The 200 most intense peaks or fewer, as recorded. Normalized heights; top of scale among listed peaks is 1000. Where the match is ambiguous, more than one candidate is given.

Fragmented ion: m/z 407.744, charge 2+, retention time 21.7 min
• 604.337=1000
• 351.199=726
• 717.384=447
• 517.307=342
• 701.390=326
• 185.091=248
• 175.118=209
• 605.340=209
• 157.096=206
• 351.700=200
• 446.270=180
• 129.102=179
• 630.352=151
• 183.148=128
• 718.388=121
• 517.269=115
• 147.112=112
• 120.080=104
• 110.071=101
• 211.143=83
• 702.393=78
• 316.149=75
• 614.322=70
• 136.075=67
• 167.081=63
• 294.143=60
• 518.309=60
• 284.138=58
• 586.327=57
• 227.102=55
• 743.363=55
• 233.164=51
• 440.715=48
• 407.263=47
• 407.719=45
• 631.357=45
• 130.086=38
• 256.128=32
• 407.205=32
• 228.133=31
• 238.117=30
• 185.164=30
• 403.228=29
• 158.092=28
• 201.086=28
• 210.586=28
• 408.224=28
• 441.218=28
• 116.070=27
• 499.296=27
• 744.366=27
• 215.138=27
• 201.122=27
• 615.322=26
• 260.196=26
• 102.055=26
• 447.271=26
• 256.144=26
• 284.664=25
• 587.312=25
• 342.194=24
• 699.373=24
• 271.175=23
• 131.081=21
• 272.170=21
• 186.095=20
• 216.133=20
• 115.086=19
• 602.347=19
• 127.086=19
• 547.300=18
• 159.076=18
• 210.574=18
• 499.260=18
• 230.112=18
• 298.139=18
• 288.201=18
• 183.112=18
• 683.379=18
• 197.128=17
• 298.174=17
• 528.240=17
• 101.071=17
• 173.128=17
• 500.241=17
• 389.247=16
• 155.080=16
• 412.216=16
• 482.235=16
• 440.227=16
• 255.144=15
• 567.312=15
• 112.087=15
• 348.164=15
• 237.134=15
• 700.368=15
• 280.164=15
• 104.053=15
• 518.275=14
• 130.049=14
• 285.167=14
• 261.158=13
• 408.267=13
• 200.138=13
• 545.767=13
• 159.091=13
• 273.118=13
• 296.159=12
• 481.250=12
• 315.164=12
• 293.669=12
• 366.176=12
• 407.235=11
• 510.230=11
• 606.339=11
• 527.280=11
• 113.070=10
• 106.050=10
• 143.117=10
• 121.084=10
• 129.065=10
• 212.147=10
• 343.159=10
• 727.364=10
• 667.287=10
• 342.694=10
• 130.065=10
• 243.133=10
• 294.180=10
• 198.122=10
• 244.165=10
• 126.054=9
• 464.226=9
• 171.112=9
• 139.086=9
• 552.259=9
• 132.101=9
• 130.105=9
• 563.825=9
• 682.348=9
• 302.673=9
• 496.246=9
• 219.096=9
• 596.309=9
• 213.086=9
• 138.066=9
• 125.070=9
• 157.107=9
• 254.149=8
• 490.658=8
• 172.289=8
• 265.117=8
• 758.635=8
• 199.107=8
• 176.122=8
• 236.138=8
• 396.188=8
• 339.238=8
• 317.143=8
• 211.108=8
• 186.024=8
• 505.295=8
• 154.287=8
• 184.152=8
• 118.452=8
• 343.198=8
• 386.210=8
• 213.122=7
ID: LPSAGTLR - firm
Molecular formula: C35H63N11O11
Calculated mass: 813.4709 Da
Bonds covered: 7 of 7
Observed mass: 813.473 Da
Peptide ends: one end was not made by the enzyme
Stretches of unproven order: none
Peak annotations: 175.118 (y1) | 288.201 (y2) | 389.247 (y3) | 446.270 (y4) | 517.307 (y5) | 604.337 (y6) | 302.673 (y6²⁺) | 701.390 (y7) | 351.199 (y7²⁺) | 211.143 (b2) | 298.174 (b3) | 527.280 (b6) | 157.107 (y1-H2O) | 158.092 (y1-NH3) | 271.175 (y2-NH3) | 499.296 (y5-H2O) | 586.327 (y6-H2O) | 587.312 (y6-NH3) | 293.669 (y6-H2O²⁺) | 683.379 (y7-H2O) | 342.194 (y7-H2O²⁺) | 280.164 (b3-H2O) | 183.148 (a2) | 101.071 (internal AG-CO) | 129.065 (internal AG) | 131.081 (internal SA-CO) | 157.096 (internal PS-CO) | 159.076 (internal SA) | 167.081 (internal PS-H2O) | 185.091 (internal PS) | 197.128 (internal TL-H2O) | 215.138 (internal TL) | 230.112 (internal AGT) | 238.117 (internal PSA-H2O) | 256.128 (internal PSA) | 317.143 (internal SAGT) | 343.198 (internal AGTL) | 112.087 (R-NH3 immonium) | 176.122 (y1 iso1) | 184.152 (a2 iso1) | 186.095 (internal PS iso1) | 212.147 (b2 iso1) | 342.694 (y7-H2O²⁺ iso1) | 351.700 (y7²⁺ iso1) | 447.271 (y4 iso1) | 518.309 (y5 iso1) | 605.340 (y6 iso1) | 606.339 (y6 iso2) | 702.393 (y7 iso1)

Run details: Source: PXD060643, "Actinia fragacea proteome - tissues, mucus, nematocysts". Sample origin: Actinia fragacea. Proteins were cut into peptides with trypsin. Spectrometer: Q Exactive HF.